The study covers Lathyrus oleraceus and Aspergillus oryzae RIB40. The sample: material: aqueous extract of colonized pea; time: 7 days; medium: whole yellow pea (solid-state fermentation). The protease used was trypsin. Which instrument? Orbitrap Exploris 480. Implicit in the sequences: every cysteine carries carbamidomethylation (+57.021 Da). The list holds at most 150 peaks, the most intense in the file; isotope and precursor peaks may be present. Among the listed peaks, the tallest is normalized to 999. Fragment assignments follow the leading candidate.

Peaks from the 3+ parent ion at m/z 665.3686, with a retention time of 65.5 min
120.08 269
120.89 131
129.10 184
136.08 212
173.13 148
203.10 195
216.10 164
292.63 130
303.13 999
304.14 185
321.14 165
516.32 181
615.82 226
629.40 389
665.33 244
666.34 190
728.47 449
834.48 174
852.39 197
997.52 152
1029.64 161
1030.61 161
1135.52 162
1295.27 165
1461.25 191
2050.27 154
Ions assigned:
* 516.32 = y4
* 629.40 = y5
* 728.47 = y6
* 1029.64 = y9
* 203.10 = b2
* 852.39 = b8
* 129.10 = y1-H2O
Matches:
  TTNPSHDVISTLVIQQLK (prob. 0.90)
Mods: none | Chemical formula: C87H148N24O29 | Matched intensity: 29% | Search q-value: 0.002 | Species: Aspergillus oryzae